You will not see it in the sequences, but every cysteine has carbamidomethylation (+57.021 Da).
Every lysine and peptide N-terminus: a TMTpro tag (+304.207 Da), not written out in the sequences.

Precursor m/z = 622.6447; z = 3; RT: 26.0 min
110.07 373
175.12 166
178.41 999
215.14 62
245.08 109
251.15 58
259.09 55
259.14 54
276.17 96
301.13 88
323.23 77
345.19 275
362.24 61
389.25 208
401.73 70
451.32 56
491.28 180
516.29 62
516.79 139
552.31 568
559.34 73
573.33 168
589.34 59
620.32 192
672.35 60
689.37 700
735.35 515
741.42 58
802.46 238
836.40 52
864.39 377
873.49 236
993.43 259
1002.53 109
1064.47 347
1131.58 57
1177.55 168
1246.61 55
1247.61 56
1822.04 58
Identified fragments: 175.12: y1, 276.17: y2, 389.25: y3, 552.31: y4, 689.37: y5, 345.19: y5(2+), 802.46: y6, 401.73: y6(2+), 873.49: y7, 1002.53: y8, 1131.58: y9, 1246.61: y10, 362.24: b1, 491.28: b2, 620.32: b3, 735.35: b4, 864.39: b5, 993.43: b6, 1064.47: b7, 1177.55: b8, 259.14: y2-NH3, 672.35: y5-NH3, 836.40: a5, 215.14: internal LT, 245.08: internal ED, 251.15: internal LH, 259.09: internal EE, 301.13: internal HY, 110.07: imm(H), 1247.61: y10 13C
Proposed peptides:
1. GEEDEEALHYLTR	99%
Modified residues: only the fixed ones; Formula: C74[13C]7H125N19[15N]2O29; Calculated monoisotopic mass: 1864.9128 Da; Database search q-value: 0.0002; Species: Homo sapiens

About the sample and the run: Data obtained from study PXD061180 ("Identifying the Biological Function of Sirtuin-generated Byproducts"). The sample was taken from Homo sapiens. Experimental condition: strain: HCT116; material: cell lysate; extract: soluble fraction after 48-58 °C heat gradient; multiplexed treatments: water control, O-acetyl-ADP-ribose, ADP-ribose, nicotinamide, NAD, AMP (1 mM each). The proteins were cleaved with trypsin. The instrument was Orbitrap Fusion Lumos, and the fragmentation method was HCD.